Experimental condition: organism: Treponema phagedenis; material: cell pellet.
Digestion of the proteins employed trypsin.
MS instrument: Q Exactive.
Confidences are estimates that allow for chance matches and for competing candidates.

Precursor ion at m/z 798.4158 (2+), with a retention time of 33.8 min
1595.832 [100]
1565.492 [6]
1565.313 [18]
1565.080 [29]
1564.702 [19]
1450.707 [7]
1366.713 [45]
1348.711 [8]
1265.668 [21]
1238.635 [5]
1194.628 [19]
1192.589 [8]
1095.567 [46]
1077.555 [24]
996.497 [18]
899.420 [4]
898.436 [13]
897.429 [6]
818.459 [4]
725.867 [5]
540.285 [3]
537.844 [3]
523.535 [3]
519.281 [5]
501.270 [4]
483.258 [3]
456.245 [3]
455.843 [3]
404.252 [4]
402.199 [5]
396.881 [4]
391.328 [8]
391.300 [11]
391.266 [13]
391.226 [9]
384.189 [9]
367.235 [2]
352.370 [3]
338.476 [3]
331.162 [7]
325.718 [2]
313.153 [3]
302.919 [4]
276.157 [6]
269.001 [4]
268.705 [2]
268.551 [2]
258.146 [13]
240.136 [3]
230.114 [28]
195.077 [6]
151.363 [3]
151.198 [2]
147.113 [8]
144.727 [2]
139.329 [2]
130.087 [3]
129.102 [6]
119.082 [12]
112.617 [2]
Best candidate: TQTAVVVAIGDDKEK plus a sodium ion in place of a proton (+21.982 Da), site not determined (90%)
Precursor neutral mass: 1594.817 Da
Matched peaks:
147.113	y1 +K
276.157	y2 +E
404.252	y3 +K
519.281	y4 +D
897.429	y8
996.497	y9 +V
1095.567	y10 +V
1194.628	y11 +V
1265.668	y12 +A
1366.713	y13 +T
230.114	b2 +TQ
331.162	b3 +T
402.199	b4 +A
501.270	b5 +V
1077.555	b11
1192.589	b12 +D
129.102	y1-H2O
130.087	y1-NH3
258.146	y2-H2O
1348.711	y13-H2O
313.153	b3-H2O
384.189	b4-H2O
483.258	b5-H2O
1595.832	precursor